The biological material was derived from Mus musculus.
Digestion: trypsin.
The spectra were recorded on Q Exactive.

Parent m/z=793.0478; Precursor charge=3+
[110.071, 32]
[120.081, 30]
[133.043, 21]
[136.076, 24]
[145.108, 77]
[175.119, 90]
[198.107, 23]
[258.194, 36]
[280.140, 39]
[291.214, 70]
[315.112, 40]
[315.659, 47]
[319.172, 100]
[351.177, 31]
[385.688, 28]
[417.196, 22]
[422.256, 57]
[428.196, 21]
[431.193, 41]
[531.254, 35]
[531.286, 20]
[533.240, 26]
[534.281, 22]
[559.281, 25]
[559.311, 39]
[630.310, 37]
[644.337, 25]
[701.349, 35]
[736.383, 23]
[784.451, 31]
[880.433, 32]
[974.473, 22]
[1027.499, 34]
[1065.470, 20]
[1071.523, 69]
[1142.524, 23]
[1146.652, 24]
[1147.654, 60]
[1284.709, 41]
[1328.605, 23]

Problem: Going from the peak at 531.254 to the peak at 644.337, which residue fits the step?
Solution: The interval measures 113.083 and matches leucine or isoleucine (L/I), residue mass 113.084.

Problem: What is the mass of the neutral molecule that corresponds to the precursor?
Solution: 2376.122 Da, the result of (m/z minus 1.00728) times 3.

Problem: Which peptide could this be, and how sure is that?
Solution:
#1 [iTRAQ4plex]-YNHAAC[Carbamidomethyl]FGLQPGC[Carbamidomethyl]LLPDGSR - very high, 99%

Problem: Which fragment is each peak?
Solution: 110.071 is Imm-H, 120.081 is Imm-F, 133.043 is Imm-C(cam), 136.076 is Imm-Y, 145.108 is intact tag, 175.119 is y1, 280.140 is b3^2+, 315.112 is PGC[Carbamidomethyl] internal, 315.659 is b4^2+, 319.172 is y3, 351.177 is b5^2+, 428.196 is PGC[Carbamidomethyl]L internal, 431.193 is b6^2+, 531.254 is y5, 531.286 is a3, 533.240 is b8^2+, 559.281 is b3, 630.310 is b4, 644.337 is y6, 701.349 is b5, 974.473 is y9, 1065.470 is b8, 1071.523 is y10